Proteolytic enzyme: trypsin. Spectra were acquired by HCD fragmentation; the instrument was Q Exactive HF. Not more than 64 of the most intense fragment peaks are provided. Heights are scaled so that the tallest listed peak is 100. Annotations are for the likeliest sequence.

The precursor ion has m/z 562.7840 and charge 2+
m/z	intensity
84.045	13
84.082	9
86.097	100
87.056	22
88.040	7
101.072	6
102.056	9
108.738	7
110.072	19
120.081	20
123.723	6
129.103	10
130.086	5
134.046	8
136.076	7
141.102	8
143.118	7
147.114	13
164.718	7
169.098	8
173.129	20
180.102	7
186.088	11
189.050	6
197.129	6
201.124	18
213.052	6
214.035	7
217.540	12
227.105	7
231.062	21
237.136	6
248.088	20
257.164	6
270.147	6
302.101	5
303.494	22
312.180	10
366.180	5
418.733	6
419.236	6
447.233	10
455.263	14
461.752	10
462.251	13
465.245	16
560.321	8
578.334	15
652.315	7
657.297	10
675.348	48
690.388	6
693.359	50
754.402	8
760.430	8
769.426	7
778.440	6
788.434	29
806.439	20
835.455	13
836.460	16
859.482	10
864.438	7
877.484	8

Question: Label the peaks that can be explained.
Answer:
immonium E-H2O 84.045
immonium L/I 86.097
immonium N 87.056
immonium D 88.040
a1 102.056
immonium H 110.072
y1 134.046
int AN 186.088
a2 201.124
y2-NH3 231.062
int VH 237.136
y2 248.088
y3-NH3 302.101
int HID 366.180
b4-H2O 447.233
b4 465.245
b5-H2O 560.321
b5 578.334
b6-H2O 675.348
b6 693.359
b7-H2O 788.434
b7 806.439
b8-H2O 859.482
b8 877.484

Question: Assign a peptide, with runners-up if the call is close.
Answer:
- EVVHIDIAND (99%)

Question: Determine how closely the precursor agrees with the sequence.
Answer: m/z (calc) = 562.7828; error = +2.2 ppm.